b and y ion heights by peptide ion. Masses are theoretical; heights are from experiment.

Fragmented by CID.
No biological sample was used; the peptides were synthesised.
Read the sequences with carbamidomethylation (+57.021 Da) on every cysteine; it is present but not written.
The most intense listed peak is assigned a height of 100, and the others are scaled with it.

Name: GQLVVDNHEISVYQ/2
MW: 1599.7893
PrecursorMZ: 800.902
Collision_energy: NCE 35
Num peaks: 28
299.171 2 b3
310.140 21 y2
398.240 4 b4
409.208 3 y3
495.238 1 y8^2+
496.240 8 y4
497.308 6 b5
596.801 4 b11^2+
602.286 2 y10^2+
609.324 5 y5
612.335 6 b6
646.336 31 b12^2+
708.362 8 y12^2+
726.378 8 b7
727.867 100 b13^2+
738.367 3 y6
772.391 11 y13^2+
863.437 2 b8
875.426 4 y7
989.469 4 y8
992.480 3 b9
1104.496 7 y9
1105.564 51 b10
1192.596 6 b11
1203.564 7 y10
1291.664 54 b12
1302.632 3 y11
1454.727 10 b13

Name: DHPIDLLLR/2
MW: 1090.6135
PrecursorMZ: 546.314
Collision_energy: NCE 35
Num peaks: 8
253.093 47 b2
420.271 11 y7^2+
488.801 15 y8^2+
514.371 7 y4
578.257 3 b5
629.398 4 y5
742.482 3 y6
839.535 100 y7

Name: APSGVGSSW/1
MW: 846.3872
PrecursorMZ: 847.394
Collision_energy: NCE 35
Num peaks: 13
256.129 4 b3
292.129 10 y2
313.151 24 b4
379.161 4 y3
412.219 83 b5
436.183 11 y4
469.241 49 b6
535.251 31 y5
556.273 54 b7
592.273 56 y6
643.305 100 b8
679.305 49 y7
776.357 62 y8

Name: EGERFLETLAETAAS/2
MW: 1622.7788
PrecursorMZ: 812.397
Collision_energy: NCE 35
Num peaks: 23
349.172 4 y4
472.215 2 b4
478.214 6 y5
538.275 4 b9^2+
549.251 8 y6
573.793 4 b10^2+
619.283 6 b5
638.314 16 b11^2+
654.843 6 y12^2+
662.336 6 y7
688.838 43 b12^2+
724.357 57 b13^2+
732.367 12 b6
759.875 100 b14^2+
763.383 12 y8
861.410 12 b7
892.426 6 y9
962.458 8 b8
1075.542 27 b9
1146.579 22 b10
1275.622 22 b11
1376.669 6 b12
1447.706 4 b13

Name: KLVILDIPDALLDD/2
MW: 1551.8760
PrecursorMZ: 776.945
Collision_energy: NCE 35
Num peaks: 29
242.186 1 b2
249.072 4 y2
341.255 4 b3
362.156 8 y3
398.271 2 b7^2+
446.797 2 b8^2+
454.339 14 b4
475.240 6 y4
504.310 4 b9^2+
539.829 11 b10^2+
546.277 4 y5
567.423 23 b5
596.371 32 b11^2+
652.913 57 b12^2+
661.304 12 y6
682.450 34 b6
710.427 73 b13^2+
758.357 100 y7
795.534 74 b7
871.441 17 y8
892.587 6 b8
986.468 14 y9
1007.614 11 b9
1078.651 26 b10
1099.552 15 y10
1191.735 42 b11
1212.636 6 y11
1304.819 9 b12
1311.704 3 y12

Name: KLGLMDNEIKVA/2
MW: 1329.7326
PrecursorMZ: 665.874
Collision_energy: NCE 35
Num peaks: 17
242.186 2 b2
317.218 4 y3
412.292 2 b4
430.302 4 y4
543.332 3 b5
571.816 9 b10^2+
621.350 100 b11^2+
658.359 5 b6
673.388 1 y6
788.415 2 y7
901.445 13 b8
919.455 3 y8
1014.529 46 b9
1032.539 1 y9
1089.561 5 y10
1142.624 11 b10
1202.645 5 y11

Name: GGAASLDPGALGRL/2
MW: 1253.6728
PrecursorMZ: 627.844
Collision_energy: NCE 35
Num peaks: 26
257.124 4 b4
288.203 4 y2
342.214 3 y7^2+
344.156 6 b5
345.224 15 y3
399.727 2 y8^2+
457.241 10 b6
458.309 19 y4
499.785 2 y10^2+
529.346 4 y5
535.304 9 y11^2+
562.296 52 b13^2+
570.822 5 y12^2+
572.267 43 b7
586.367 4 y6
599.333 6 y13^2+
669.320 3 b8
683.420 100 y7
726.342 3 b9
797.379 14 b10
798.447 53 y8
910.463 13 b11
911.531 22 y9
967.484 2 b12
998.563 19 y10
1069.600 2 y11